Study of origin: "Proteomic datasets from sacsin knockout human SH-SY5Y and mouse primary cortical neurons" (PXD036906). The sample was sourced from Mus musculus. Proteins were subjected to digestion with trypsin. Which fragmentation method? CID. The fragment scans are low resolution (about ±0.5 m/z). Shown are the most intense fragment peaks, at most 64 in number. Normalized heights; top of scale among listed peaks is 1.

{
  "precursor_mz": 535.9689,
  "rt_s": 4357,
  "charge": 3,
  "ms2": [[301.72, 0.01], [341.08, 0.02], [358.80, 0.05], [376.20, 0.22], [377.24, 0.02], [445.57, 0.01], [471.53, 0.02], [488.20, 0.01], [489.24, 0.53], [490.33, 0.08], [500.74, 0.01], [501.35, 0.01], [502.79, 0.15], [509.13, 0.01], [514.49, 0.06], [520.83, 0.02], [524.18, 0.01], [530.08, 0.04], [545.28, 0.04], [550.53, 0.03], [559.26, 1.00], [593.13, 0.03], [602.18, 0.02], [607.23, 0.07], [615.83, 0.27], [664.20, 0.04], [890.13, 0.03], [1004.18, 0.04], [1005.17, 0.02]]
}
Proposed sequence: (tmt)-M(ox)ATDPENIIK(tmt) (confident, 99%)
PTMs: a TMT 6/10/11-plex tag on the N-terminus, oxidation on M1 and a TMT 6/10/11-plex tag on K10 | Precursor mass error: -0.0 ppm | Explained intensity: 87% | Backbone bonds with an ion: 5 of 9 | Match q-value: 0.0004 | Protein match: Synaptophysin (Syp, Q62277) | Location: 170-179 | Species: Mus musculus | Neutral mass: 1604.885 Da | Residues the ladder does not order: M1-D4, P5-E6
Peak assignments: 358.80 y4^2; 376.20 y1; 489.24 y2; 490.33 y2 13C; 502.79 b7^2; 530.08 prec-H2O^3; 559.26 b8^2; 602.18 y3; 615.83 b9^2 or y9^2; 664.20 b4; 890.13 b6; 1004.18 b7; 1005.17 b7 13C